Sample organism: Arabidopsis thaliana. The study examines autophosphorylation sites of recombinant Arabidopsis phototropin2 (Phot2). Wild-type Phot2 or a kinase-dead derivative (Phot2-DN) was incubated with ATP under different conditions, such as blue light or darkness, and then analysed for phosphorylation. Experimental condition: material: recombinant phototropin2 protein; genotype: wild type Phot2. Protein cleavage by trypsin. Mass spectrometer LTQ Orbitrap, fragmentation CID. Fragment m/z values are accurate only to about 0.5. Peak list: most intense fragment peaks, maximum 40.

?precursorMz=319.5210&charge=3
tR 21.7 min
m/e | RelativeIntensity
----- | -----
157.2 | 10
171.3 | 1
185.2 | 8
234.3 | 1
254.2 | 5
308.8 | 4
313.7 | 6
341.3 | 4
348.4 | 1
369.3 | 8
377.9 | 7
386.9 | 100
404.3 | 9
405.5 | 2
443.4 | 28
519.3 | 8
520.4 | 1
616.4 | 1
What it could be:
- ALRPN(deam)GLSK (prob. 95%)
Molecular formula: C41H73N13O13
Monoisotopic mass: 955.5451 Da
Precursor error: -4.1 ppm
Measured neutral mass: 955.541 Da
Residues whose order the peaks leave open: G6-K9
Matched peaks:
a2: 157.2
b2: 185.2
y6^2+: 308.8
prec-H2O^3+: 313.7
b3: 341.3
y7-H2O^2+: 377.9
y7^2+: 386.9
y4: 404.3
y8^2+: 443.4
y5: 519.3
y5 M+1: 520.4
y6: 616.4